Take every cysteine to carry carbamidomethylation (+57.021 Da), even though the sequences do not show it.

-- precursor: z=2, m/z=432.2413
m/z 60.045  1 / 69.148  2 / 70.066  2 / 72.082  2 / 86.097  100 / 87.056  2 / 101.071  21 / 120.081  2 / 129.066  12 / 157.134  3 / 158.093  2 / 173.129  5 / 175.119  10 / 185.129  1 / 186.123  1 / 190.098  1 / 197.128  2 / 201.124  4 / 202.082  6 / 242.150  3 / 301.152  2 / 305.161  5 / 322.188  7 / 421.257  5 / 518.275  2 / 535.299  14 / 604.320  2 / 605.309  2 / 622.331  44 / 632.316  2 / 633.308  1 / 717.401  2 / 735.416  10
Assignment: GALSNVFR
Confidence: high
Lower-ranked matches: nothing close
Chemical formula: C38H62N12O11; Calculated monoisotopic mass: 862.4661 Da; Error: +2.3 ppm; Share of listed intensity explained: 96%; Backbone bonds with an ion: 6 of 7; Stretches of unproven order: G1-A2
Fragment annotation: {"y1 +R": 175.119, "y2 +F": 322.188, "y3 +V": 421.257, "y4 +N": 535.299, "y5 +S": 622.331, "y6 +L": 735.416, "b2 +GA": 129.066, "b3 +L": 242.150, "y1-NH3": 158.093, "y2-NH3": 305.161, "y4-NH3": 518.275, "y5-H2O": 604.320, "y5-NH3": 605.309, "y6-H2O": 717.401, "a2": 101.071, "internal AL-CO": 157.134, "internal LS-CO": 173.129, "internal AL": 185.129, "internal LS": 201.124, "internal SN": 202.082, "internal SNV": 301.152, "imm S": 60.045, "imm V": 72.082, "imm L/I": 86.097, "imm N": 87.056, "imm F": 120.081}

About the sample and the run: Enzyme used for proteolysis: trypsin. The fragments were produced by HCD.